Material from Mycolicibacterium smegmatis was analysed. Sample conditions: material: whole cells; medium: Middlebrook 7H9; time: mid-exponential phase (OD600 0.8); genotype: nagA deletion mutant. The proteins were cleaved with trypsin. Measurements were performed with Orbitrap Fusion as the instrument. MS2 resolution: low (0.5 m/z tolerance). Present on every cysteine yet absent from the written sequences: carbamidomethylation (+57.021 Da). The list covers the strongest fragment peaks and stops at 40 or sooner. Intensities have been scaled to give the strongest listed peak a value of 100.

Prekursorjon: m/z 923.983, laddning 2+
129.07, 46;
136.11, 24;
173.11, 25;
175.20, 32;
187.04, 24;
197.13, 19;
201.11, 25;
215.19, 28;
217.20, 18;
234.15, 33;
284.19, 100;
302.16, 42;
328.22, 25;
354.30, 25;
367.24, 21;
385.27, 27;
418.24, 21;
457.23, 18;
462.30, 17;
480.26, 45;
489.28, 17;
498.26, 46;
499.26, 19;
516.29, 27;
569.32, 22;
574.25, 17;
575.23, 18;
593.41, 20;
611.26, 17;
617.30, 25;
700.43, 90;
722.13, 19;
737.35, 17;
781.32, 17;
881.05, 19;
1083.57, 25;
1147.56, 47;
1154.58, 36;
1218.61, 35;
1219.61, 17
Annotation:
234.15  y_2+ +SK
418.24  y_4+ +AI
489.28  y_5+ +A
1147.56  y_12+
574.25  y_12++
1218.61  y_13+ +A
302.16  b_3+ +STL
516.29  b_5+ +LT
129.07  y_1-H2O+
217.20  y_2-NH3+
284.19  b_3-H2O+
498.26  b_5-H2O+
611.26  b_6-H2O+
700.43  y_7+ or b_7+
499.26  b_5-H2O+ iso1
1219.61  y_13+ iso1
Possible peptides:
#1 STLLTLAGGDAM[Oxidation]PNAAISK (90%)
PTMs: oxidation on M12 | Matched intensity: 51% | Backbone bonds with an ion: 7 of 18 | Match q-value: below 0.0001 | Protein match: Acyl-CoA dehydrogenase FadE6 (fadE6, I7FDS5) | Location: 647-665 | Stretches of unproven order: S1-L3, L4-T5, G8-N14, A16-I17, S18-K19